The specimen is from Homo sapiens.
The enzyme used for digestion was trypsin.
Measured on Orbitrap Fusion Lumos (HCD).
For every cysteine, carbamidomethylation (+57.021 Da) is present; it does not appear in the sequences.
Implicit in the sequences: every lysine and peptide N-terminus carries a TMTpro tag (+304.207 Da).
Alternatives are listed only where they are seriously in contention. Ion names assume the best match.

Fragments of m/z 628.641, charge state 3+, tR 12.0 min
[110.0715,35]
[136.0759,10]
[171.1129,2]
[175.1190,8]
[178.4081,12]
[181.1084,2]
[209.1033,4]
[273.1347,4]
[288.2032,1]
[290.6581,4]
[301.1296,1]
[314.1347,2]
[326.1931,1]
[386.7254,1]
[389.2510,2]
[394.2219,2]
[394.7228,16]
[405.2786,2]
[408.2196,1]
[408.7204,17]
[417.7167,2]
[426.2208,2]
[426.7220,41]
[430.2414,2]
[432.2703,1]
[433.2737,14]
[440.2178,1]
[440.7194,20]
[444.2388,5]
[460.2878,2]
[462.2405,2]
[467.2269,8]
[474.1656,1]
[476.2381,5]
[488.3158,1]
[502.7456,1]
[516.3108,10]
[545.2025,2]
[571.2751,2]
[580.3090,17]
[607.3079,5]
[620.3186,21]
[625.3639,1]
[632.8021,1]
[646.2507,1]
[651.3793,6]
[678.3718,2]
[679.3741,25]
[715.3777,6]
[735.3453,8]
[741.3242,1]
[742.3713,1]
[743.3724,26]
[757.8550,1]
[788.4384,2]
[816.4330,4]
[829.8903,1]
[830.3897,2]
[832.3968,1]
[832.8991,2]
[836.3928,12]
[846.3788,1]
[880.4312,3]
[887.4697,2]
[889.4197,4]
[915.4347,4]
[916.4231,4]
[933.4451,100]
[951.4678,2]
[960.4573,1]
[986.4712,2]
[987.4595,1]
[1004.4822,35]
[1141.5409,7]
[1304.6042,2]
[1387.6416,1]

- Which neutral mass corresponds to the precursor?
  1882.901 Da, i.e. (m/z − 1.00728) × 3.

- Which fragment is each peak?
  110.0715 (H immonium); 136.0759 (Y immonium); 175.1190 (y1); 181.1084 (HA-CO internal); 209.1033 (HA internal); 273.1347 (YH-CO internal); 288.2032 (y2); 301.1296 (YH internal); 314.1347 (PTD internal); 389.2510 (y3); 405.2786 (a1); 433.2737 (b1); 440.7194 (b4²⁺); 460.2878 (y4); 467.2269 (y8²⁺); 474.1656 (PTDC internal); 476.2381 (b5²⁺); 502.7456 (y9²⁺); 516.3108 (b2-CH4SO); 545.2025 (PTDCA internal); 571.2751 (y10²⁺); 580.3090 (b2); 607.3079 (precursor-CH4SO³⁺); 620.3186 (y5); 632.8021 (b8²⁺); 646.2507 (PTDCAT internal); 679.3741 (b3-CH4SO); 715.3777 (a3); 735.3453 (y6); 743.3724 (b3); 816.4330 (b4-CH4SO); 836.3928 (y7); 880.4312 (b4); 887.4697 (b5-CH4SO); 915.4347 (y8-H2O); 916.4231 (y8-NH3); 933.4451 (y8); 951.4678 (b5); 986.4712 (y9-H2O); 987.4595 (y9-NH3); 1004.4822 (y9); 1141.5409 (y10); 1304.6042 (y11); 1387.6416 (y12-CH4SO)

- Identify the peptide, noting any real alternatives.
  QM(+15.99)YHAPTDCATIR (0.99)